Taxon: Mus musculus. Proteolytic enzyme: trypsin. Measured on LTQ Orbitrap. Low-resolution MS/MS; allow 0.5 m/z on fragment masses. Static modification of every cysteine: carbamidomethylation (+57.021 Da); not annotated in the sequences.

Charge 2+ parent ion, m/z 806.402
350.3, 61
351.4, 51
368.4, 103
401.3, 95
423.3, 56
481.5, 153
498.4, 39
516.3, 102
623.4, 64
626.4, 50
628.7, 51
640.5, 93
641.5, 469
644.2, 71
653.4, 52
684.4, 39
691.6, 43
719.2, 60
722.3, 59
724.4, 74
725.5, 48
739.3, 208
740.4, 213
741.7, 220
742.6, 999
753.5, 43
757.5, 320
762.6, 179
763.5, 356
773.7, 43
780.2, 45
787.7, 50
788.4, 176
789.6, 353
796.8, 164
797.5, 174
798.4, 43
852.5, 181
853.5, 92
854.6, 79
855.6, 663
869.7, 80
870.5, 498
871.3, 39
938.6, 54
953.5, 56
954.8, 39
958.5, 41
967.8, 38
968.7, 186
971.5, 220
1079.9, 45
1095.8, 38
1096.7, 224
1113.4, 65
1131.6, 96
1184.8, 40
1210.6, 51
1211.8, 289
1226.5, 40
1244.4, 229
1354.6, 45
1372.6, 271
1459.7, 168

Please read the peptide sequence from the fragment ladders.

The precursor at m/z 806.402, charge 2+, has a neutral mass of 1610.789 Da.

y series read C-terminus first; origin at water plus a proton (19.018):
y? 368.4: +349.4 = a gap consistent with W + Y
y? 481.5: +113.1 = L/I
y? 641.5: +160.0 = C(+57.02)
y? 742.6: +101.1 = T
y? 855.6: +113.0 = L/I
y? 968.7: +113.1 = L/I
y? 1096.7: +128.0 = K/Q
y? 1211.8: +115.1 = D
Remainder from the last y ion to MH+: 400.0 = a gap that this step does not resolve

From a start of one proton (1.007), the b ions read from the N-terminal end:
b? 401.3: +400.3 = a gap that this step does not resolve
b? 516.3: +115.0 = D
b? 644.2: +127.9 = K/Q
b? 757.5: +113.3 = L/I
b? 870.5: +113.0 = L/I
b? 971.5: +101.0 = T
b? 1131.6: +160.1 = C(+57.02)
b? 1372.6: +241.0 = a gap consistent with K/Q + L/I
b? 1459.7: +87.1 = S
Taking water and the last b ion from MH+ leaves 134.1 = a gap that this step does not resolve

Joining the ladders at b 1372.6 and y 368.4: 128.2 = K/Q

So far the sequence reads {400.3}D(K/Q)LLTCL(K/Q)S{134.1}, with masses in place of the unread parts. L = Leu or Ile.

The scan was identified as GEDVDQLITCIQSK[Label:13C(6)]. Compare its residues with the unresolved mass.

GEDV accounts for the 400.3 gap (calc. 400.159).
K[Label:13C(6)] accounts for the 134.1 gap (calc. 134.115).
Peptide mass: 1610.792 Da (calculated).

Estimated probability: 99%
Identified fragments:
| m/z | ion |
|---|---|
| 350.3 | y3-18 |
| 368.4 | y3 |
| 401.3 | b4 |
| 481.5 | y4 |
| 498.4 | b5-18 |
| 516.3 | b5 |
| 623.4 | y5-18 |
| 626.4 | b6-18 |
| 641.5 | y5 |
| 644.2 | b6 |
| 724.4 | y6-18 |
| 739.3 | b7-18 |
| 740.4 | b7-17 |
| 742.6 | y6 |
| 757.5 | b7 |
| 797.5 | precursor-18^2 |
| 852.5 | b8-18 |
| 855.6 | y7 |
| 870.5 | b8 |
| 871.3 | b8+i |
| 953.5 | b9-18 |
| 968.7 | y8 |
| 971.5 | b9 |
| 1096.7 | y9 |
| 1131.6 | b10 |
| 1211.8 | y10 |
| 1354.6 | b12-18 |
| 1372.6 | b12 |
| 1459.7 | b13 |